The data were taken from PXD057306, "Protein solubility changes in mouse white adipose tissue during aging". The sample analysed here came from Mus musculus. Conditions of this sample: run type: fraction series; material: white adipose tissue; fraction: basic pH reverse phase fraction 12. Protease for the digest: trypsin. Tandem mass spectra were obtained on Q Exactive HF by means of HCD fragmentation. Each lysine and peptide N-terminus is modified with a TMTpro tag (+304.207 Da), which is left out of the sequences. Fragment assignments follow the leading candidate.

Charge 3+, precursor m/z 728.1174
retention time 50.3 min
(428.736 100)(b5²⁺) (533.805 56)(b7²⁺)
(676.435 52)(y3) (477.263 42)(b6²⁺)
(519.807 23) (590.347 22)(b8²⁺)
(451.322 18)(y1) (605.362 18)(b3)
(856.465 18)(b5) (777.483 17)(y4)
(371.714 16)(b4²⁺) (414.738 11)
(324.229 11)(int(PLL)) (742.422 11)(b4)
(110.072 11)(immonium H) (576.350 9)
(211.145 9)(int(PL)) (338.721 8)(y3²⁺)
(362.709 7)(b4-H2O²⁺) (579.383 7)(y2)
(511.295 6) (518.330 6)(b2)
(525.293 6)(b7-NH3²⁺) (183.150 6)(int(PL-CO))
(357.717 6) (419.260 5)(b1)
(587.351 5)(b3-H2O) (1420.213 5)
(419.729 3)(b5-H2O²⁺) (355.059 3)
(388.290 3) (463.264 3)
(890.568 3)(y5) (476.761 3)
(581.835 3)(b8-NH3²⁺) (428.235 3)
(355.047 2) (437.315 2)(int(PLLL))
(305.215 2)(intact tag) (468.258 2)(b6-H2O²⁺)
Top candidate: NVSHNPLLLLTPQK 99%
Mods: only the fixed ones
Molecular formula: C87[13C]14H170N22[15N]4O26
Theoretical neutral mass: 2181.3131 Da
Precursor error: +7.9 ppm
Intensity explained: 86%
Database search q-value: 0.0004
Protein's organism: Mus musculus
Precursor neutral mass: 2181.330 Da